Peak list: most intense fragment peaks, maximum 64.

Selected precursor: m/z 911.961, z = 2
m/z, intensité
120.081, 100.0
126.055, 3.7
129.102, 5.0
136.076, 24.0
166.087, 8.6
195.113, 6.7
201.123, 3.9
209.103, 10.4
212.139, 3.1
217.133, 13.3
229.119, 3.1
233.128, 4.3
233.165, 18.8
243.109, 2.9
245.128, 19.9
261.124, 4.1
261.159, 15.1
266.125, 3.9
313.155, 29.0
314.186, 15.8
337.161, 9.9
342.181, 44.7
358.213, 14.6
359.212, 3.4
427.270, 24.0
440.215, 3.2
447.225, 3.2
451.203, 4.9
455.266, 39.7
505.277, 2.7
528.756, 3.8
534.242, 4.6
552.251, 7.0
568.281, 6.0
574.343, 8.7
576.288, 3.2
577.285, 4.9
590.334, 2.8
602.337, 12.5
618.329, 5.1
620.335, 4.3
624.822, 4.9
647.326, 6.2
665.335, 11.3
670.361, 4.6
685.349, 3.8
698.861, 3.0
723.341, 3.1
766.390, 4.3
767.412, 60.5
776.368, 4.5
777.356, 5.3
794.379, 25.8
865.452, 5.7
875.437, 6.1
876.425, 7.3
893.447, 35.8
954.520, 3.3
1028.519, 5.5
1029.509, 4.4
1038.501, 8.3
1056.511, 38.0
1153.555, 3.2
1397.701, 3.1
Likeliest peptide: AHQNTLEVYPPFLFF (confidence 99%)
Modifications: none
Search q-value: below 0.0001
Source protein: Glutathione S-transferase 3, mitochondrial (Mgst3, Q9CPU4)
Residues: 60-74
Species: Mus musculus
Observed mass: 1821.907 Da
Cleavage: one end was not made by the enzyme
Labelled peaks: 120.08 (F immonium), 136.08 (Y immonium), 166.09 (y1), 195.11 (int PP), 201.12 (int EV-CO), 209.10 (b2), 217.13 (int PF-CO), 229.12 (int EV), 233.13 (int YP-CO), 233.17 (int FL-CO), 243.11 (int QN), 245.13 (int PF), 261.12 (int YP), 261.16 (int FL), 266.13 (int HQ), 313.16 (y2), 337.16 (b3), 342.18 (int PPF), 358.21 (int PFL), 447.23 (b8++), 451.20 (b4), 455.27 (int PPFL), 505.28 (int PFLF), 528.76 (b9++), 534.24 (b5-H2O), 552.25 (b5), 568.28 (b10-H2O++), 577.29 (b10++), 602.34 (int PPFLF), 647.33 (b6-H2O), 665.34 (b6), 670.36 (y5), 767.41 (y6), 776.37 (b7-H2O), 777.36 (b7-NH3), 794.38 (b7), 865.45 (a8), 875.44 (b8-H2O), 876.43 (b8-NH3), 893.45 (b8), 1028.52 (a9), 1038.50 (b9-H2O), 1056.51 (b9), 1153.56 (b10)

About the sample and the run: Species: Mus musculus. Experimental condition: material: kidney mitochondrial membranes; genotype: wild type; health: healthy; time: age 4-5 weeks. The peptides come from proteins digested with trypsin. Precursors were fragmented using HCD; instrument: Q Exactive HF.